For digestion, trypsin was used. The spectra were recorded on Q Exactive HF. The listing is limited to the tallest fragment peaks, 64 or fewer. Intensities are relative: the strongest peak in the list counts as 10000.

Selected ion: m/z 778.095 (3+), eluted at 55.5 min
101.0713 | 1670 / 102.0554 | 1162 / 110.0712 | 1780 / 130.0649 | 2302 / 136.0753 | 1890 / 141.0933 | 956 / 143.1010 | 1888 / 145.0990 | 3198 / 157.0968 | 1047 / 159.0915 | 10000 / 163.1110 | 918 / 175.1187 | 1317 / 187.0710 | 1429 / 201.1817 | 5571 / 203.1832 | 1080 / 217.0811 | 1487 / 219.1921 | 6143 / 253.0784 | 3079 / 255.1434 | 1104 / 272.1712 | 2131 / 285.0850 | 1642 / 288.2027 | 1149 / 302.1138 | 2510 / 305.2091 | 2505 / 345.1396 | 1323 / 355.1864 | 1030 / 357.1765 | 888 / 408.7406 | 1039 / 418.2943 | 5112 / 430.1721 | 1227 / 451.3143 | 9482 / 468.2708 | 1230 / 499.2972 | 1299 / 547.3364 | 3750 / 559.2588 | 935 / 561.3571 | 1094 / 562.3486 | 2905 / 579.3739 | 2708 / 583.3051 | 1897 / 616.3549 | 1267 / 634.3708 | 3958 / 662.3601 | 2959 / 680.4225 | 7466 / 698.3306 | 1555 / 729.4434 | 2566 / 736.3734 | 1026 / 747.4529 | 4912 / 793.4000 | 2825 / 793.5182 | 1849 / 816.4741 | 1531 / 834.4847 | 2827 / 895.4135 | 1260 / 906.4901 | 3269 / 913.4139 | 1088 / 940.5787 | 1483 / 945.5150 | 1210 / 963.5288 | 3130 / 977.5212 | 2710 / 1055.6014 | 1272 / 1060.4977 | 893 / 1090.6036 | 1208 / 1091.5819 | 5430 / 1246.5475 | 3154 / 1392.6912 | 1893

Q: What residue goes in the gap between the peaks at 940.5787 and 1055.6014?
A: Spacing 115.0227 -> aspartate (D), residue mass 115.0269.

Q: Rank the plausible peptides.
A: (itraq8)-LESISEQWDFLTQK(itraq8) [99%]

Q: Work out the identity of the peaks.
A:
mz,ion
101.0713,imm Q
102.0554,imm E
159.0915,imm W
217.0811,int(ES)
302.1138,int(WD)
305.2091,intact tag
345.1396,int(SEQ)
418.2943,b(1)
430.1721,int(QWD)
451.3143,y(1)
547.3364,b(2)
562.3486,y(2)-17
579.3739,y(2)
616.3549,b(3)-18
634.3708,b(3)
680.4225,y(3)
729.4434,b(4)-18
747.4529,b(4)
793.4000,y(10)^2+
816.4741,b(5)-18
834.4847,b(5)
940.5787,y(5)
945.5150,b(6)-18
963.5288,b(6)
1055.6014,y(6)
1091.5819,b(7)
1392.6912,b(9)
Apparently also in the isolation window: (itraq8)-YDNAGSFGELALMYNLPR (3+, m/z 779.06): y(1) 175.1187, y(2) 272.1712, y(4) 499.2972, b(2) 583.3051, y(5) 662.3601, y(8) 977.5212, y(9) 1090.6036